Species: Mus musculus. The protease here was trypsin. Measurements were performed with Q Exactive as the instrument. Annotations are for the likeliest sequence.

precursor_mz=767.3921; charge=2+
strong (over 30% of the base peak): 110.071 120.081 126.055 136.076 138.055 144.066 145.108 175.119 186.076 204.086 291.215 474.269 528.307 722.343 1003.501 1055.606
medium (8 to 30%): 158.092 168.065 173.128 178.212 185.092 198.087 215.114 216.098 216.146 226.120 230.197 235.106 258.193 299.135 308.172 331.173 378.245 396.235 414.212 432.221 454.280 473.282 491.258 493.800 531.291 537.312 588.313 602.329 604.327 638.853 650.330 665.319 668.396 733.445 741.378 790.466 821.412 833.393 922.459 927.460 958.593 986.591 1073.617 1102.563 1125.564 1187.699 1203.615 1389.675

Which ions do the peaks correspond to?
175.119 y1; 473.282 y4; 602.329 y5; 833.393 y7; 1003.501 y9; 1102.563 y10; 1203.615 y11; 216.146 b1; 331.173 b2; 432.221 b3; 531.291 b4; 588.313 b5; 158.092 y1-NH3; 414.212 b3-H2O; 145.108 whole tag

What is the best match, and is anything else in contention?
(+144.10)-ADTVGLAC(+57.02)EAINR
Assignment confidence: secure, 99%
Other contenders: nothing close

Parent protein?
DnaJ heat shock protein family (Hsp40) member C13 (Dnajc13, D4AFX7), residues 2108 to 2120.

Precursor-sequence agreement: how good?
The m/z should be 767.3942 in theory, so the error is -2.8 ppm.